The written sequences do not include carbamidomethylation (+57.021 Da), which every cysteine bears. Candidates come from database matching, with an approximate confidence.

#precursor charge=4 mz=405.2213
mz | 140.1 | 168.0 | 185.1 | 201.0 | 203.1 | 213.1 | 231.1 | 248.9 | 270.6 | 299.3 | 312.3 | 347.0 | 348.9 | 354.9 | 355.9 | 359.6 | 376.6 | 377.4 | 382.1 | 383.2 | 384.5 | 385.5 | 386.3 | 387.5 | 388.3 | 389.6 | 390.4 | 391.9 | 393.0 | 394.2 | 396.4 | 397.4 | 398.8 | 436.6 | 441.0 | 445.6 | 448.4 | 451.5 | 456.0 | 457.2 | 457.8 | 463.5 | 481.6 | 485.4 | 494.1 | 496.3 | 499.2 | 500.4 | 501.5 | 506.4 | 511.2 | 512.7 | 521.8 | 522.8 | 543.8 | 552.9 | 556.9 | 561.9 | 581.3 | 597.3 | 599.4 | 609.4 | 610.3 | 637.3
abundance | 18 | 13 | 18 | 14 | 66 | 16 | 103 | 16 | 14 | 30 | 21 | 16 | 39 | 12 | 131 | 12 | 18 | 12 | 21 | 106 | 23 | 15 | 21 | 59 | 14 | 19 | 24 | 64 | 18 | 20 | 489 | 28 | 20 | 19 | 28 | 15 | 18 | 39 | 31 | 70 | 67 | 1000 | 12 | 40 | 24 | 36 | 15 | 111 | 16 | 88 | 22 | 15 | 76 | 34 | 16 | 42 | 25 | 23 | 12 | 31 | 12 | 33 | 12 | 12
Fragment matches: {"312.3": "y2", "383.2": "y3", "496.3": "y4", "597.3": "y5", "355.9": "y6^2", "556.9": "y10^2", "463.5": "y12^3", "231.1": "b2", "561.9": "b10^2", "500.4": "y13-H2O^3", "203.1": "a2", "396.4": "b7-H2O^2 or y7-H2O^2", "506.4": "y13^3 or b4"}
Proposed sequence: TEFKDSTVLTIAHR (very strong)
Chemical formula: C71H116N20O23 | Monoisotopic mass: 1616.8522 Da | Matched intensity: 64% | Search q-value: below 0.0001 | Measured neutral mass: 1616.856 Da | Order taken from the database: T1-E2, F3-K4, D5-V8, H13-R14

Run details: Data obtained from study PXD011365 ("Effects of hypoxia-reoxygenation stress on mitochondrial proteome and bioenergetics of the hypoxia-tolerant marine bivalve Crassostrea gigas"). The sample under study is from Magallana gigas. Sample details: material: gill mitochondria; extract: phosphoprotein-enriched mitochondrial proteins. Cleavage enzyme: trypsin. The fragment scans are low resolution (about ±0.5 m/z).